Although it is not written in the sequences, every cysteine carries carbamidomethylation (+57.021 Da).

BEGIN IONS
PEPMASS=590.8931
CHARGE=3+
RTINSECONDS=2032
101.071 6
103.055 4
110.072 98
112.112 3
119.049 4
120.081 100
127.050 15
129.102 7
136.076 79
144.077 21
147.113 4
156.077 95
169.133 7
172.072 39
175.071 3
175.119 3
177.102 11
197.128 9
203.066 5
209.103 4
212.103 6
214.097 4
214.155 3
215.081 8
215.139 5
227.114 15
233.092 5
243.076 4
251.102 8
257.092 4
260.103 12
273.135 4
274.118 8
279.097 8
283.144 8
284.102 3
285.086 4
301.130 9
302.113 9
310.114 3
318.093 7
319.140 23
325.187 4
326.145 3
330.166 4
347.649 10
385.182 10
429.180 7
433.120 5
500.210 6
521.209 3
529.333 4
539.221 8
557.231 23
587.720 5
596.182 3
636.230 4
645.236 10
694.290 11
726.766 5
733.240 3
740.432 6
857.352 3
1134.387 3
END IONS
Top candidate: NGFYDSDDYHGN[Deamidated]GTAH
ID confidence: 0.99
Other contenders: none in contention
Modified residues: deamidation on N12; Calculated mass: 1769.6554 Da; Matched intensity: 78%; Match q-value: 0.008; From protein: NADH dehydrogenase subunit NdhP (Synpcc7942_0668, Q31QG9); Position in protein: 31-46; Species: Synechococcus elongatus; Precursor neutral mass: 1769.657 Da; Order not shown by the fragments: N1-G2, S6-D8, G13-T14
What each peak is:
  110.07 imm H
  120.08 imm F
  136.08 imm Y
  144.08 a2
  156.08 y1
  172.07 b2
  175.07 int. DS-CO
  203.07 int. DS
  209.10 y2-H2O
  227.11 y2
  251.10 int. YD-CO
  279.10 int. YD
  301.13 b3-H2O
  302.11 b3-NH3
  310.11 int. HGN[Deamidated]
  318.09 int. DSD
  319.14 b3
  347.65 y7++
  385.18 y4
  429.18 y8++
  433.12 int. DSDD
  500.21 y5
  539.22 y6-H2O
  557.23 y6
  587.72 y11++
  636.23 b11++
  645.24 y12++
  694.29 y7
  726.77 y13++
  857.35 y8

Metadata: Organism(s): Synechococcus elongatus PCC 7942 = FACHB-805. Conditions of this sample: strain: PCC 7942; material: isolated thylakoid membranes; genotype: wild type; medium: BG11; treatment: growth light (40 µmol photons m-2 s-1); time: 14 days. The peptides come from proteins digested with trypsin. Instrument of acquisition: Q Exactive.